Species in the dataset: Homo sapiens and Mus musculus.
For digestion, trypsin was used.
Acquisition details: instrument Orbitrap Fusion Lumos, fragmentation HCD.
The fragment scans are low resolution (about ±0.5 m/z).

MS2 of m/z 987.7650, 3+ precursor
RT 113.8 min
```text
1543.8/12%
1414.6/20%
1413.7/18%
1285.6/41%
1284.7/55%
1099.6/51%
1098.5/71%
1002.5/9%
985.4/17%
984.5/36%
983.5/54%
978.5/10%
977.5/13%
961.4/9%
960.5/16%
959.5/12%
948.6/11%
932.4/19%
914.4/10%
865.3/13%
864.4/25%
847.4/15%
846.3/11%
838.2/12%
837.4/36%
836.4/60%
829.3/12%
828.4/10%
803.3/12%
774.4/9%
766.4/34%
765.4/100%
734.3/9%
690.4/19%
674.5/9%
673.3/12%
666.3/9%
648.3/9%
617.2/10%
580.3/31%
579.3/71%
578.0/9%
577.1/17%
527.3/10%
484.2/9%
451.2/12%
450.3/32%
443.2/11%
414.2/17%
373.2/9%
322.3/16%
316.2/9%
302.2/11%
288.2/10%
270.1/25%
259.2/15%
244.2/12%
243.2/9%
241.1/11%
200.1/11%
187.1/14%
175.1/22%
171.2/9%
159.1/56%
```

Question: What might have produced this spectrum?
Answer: STVYC[+125.0477]NAIAQGGEEEWDFAWEQFR
Confidence in the match: confident

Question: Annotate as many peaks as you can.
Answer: imm. W = 159.1 | b2-H2O = 171.2 | y1 = 175.1 | b3-H2O = 270.1 | b3 = 288.2 | y2 = 322.3 | y3 = 450.3 | y4 = 579.3 | y4 iso1 = 580.3 | y5 = 765.4 | y5 iso1 = 766.4 | y6 = 836.4 | y6 iso1 = 837.4 | b7-H2O = 846.3 | b7-NH3 = 847.4 | b7 = 864.4 | b7 iso1 = 865.3 | b16^2 = 932.4 | y15-H2O^2 = 948.6 | b8-H2O = 959.5 | b8-NH3 = 960.5 | b8-NH3 iso1 = 961.4 | b8 = 977.5 | b8 iso1 = 978.5 | y7 = 983.5 | y7 iso1 = 984.5 | y8 = 1098.5 | y8 iso1 = 1099.6 | y9 = 1284.7 | y9 iso1 = 1285.6 | y10 = 1413.7 | y10 iso1 = 1414.6

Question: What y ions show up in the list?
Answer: y1, y2, y3, y4, y5, y6, y7, y8, y9 and y10.

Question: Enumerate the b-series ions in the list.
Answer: b3, b7, b8 and b16.